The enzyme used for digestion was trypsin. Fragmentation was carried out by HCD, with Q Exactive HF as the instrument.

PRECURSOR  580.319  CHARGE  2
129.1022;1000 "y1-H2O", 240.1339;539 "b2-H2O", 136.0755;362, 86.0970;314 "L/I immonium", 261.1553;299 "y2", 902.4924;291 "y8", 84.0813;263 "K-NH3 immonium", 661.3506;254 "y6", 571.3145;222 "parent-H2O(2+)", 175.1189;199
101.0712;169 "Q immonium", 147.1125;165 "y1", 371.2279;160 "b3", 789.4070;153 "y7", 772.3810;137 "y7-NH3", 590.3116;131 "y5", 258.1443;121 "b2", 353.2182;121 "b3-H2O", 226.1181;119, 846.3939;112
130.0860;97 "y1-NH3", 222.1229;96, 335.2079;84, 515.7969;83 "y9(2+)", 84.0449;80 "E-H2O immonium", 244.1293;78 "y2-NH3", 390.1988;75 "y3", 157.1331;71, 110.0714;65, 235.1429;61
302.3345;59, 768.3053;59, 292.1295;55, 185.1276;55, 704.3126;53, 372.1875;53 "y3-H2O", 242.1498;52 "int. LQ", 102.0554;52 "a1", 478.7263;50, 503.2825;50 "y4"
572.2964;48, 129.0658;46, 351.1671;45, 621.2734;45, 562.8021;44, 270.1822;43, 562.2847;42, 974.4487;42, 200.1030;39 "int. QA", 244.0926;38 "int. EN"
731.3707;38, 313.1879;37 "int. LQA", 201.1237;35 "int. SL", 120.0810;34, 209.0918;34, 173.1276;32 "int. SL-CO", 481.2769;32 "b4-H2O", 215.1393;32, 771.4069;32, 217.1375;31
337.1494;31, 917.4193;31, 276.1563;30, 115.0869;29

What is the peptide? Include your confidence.
* EKLQASLENK 0.99

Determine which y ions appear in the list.
y1, y2, y3, y4, y5, y6, y7, y8 and y9.